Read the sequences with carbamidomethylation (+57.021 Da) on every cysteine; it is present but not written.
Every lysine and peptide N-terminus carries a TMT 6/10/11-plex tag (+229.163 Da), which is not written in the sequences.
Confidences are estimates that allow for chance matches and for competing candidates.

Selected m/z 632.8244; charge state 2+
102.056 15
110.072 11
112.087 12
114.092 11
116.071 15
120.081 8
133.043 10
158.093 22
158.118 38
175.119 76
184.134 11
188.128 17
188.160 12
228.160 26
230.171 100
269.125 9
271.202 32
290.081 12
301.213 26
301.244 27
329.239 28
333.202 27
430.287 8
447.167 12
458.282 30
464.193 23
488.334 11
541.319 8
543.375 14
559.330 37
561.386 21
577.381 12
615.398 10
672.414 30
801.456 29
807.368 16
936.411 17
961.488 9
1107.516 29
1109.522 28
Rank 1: VETLECER (99%)
PTMs: only the fixed ones; Elemental formula: C49[13C]4H90N13[15N]O19S; Calculated monoisotopic mass: 1263.6332 Da; Mass error: +0.8 ppm; Explained intensity: 58%; Backbone bonds with an ion: 7 of 7; Measured neutral mass: 1263.634 Da
Annotation: 102.06 = Imm-E, 112.09 = Imm-R-NH3, 133.04 = Imm-C(cam), 158.09 = y1-NH3, 175.12 = y1, 230.17 = cleaved tag, 290.08 = int(EC), 301.24 = a1, 329.24 = b1, 430.29 = a2, 447.17 = y3-NH3, 458.28 = b2, 464.19 = y3, 541.32 = b3-H2O, 559.33 = b3, 672.41 = b4, 801.46 = b5, 807.37 = y6, 936.41 = y7, 961.49 = b6

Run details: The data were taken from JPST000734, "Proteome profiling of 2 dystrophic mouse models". Biological source: Mus musculus. The sample: strain: C57BL/6 background; material: tibialis anterior muscle; health: mixed: healthy and Duchenne muscular dystrophy models; multiplexed genotypes: wild type, mdx, mdx52 (3 mice each); fraction: IEF fraction 32. The proteins underwent trypsin digestion. The fragmentation method was HCD, and the measurements were made on Q Exactive.